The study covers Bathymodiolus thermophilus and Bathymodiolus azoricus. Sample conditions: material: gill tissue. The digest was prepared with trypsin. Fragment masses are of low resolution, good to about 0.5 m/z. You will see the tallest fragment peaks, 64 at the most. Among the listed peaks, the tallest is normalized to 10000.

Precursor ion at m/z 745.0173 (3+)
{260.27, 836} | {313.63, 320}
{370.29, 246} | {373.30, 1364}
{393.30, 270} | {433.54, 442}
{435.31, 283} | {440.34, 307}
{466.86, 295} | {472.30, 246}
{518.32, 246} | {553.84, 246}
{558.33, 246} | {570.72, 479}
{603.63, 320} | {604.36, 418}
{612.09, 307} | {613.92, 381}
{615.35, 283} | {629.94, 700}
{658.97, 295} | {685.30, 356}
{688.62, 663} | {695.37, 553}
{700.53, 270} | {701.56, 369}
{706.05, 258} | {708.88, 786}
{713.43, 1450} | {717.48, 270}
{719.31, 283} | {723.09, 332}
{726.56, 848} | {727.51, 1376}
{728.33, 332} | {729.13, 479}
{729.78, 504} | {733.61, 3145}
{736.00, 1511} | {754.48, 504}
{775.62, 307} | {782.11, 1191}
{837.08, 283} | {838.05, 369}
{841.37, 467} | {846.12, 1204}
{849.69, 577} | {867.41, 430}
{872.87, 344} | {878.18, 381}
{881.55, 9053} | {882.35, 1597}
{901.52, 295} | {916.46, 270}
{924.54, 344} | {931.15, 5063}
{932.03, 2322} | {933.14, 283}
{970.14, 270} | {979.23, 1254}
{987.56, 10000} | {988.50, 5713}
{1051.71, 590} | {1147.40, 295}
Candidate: MQLVAQSSEQQATDNDDKPK (strong, 90%)
Modifications: none; Theoretical neutral mass: 2232.0328 Da; Mass error: -1.2 ppm; Backbone bonds with an ion: 6 of 19; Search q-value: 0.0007; Measured neutral mass: 2232.030 Da
Fragment ions: 782.11 (y(14)^2); 846.12 (y(15)^2); 881.55 (y(16)^2); 931.15 (y(17)^2); 987.56 (y(18)^2); 1051.71 (y(19)^2); 260.27 (b(2)); 373.30 (b(3)); 472.30 (b(4))